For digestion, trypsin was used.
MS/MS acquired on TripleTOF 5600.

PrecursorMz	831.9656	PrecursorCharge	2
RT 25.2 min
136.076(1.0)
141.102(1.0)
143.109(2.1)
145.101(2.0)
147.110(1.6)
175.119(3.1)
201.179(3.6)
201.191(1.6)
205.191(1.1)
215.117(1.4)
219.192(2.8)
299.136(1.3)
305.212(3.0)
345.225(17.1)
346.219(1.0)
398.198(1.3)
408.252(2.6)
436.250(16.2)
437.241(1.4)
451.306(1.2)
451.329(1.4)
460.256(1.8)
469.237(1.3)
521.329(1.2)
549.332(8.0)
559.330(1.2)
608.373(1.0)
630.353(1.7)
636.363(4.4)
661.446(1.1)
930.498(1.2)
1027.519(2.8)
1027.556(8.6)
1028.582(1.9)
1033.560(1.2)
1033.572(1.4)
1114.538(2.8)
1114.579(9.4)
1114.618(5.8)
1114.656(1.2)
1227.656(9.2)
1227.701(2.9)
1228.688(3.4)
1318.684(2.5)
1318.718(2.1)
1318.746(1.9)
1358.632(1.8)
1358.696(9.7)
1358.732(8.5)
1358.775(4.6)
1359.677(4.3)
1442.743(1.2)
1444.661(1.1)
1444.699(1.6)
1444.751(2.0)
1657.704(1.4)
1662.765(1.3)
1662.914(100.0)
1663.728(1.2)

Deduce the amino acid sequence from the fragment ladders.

Precursor at m/z 831.9656 and 2+, hence neutral mass 1661.917 Da.

Beginning at water plus a proton (19.018), read the y ions from the C-terminus:
y1 175.119: +156.101 = R
y3 345.225: +170.106 = possibly A + V, or G + L/I (order not shown)
y4 460.256: +115.031 = D
y5 559.330: +99.074 = V
y6 630.353: +71.023 = A
y ion 930.498: +300.145 = a gap, left open
y ion 1027.556: +97.058 = P
y ion 1114.579: +87.023 = S
y ion 1227.656: +113.077 = L/I
From the final y ion to the full peptide (MH+): 435.27 = M with the terminal +304.21

b series, read from the N-terminus, beginning at a proton (1.007):
b1 436.250: +435.243 = M with the terminal +304.21
b2 549.332: +113.082 = L/I
b3 636.363: +87.031 = S
b ion 1033.560: +397.197 = a gap, left open
b ion 1318.684: +285.124 = possibly E + R (order not shown)
From the last b ion to the whole peptide (MH+ - H2O): 326.23 = a gap, left open

That gives [iTRAQ8plex]-MLSP[gap 300.145]AVD[gap 170.106]R; these steps do not settle the rest. Mass does not tell L from I, so L stands for either.

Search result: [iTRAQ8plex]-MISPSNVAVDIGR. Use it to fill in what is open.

SNV accounts for the 300.145 gap (calc. 300.143).
IG accounts for the 170.106 gap (calc. 170.106).
Total: 1661.908 Da calculated, 1661.917 Da from the precursor.

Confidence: 99%
Fragment matches: 1662.914: prec | 345.225: y3 | 436.250: b1 | 1114.579: y11 | 1227.656: y12 | 1027.556: y10 | 549.332: b2 | 636.363: b3 | 175.119: y1 | 305.212: whole tag | 408.252: a1 | 1318.684: b10 | 460.256: y4 | 630.353: y6 | 215.117: y2-NH3 | 398.198: internal PSNV | 469.237: internal PSNVA | 299.136: internal PSN | 559.330: y5 | 1033.560: b7 | 930.498: y9 | 608.373: a3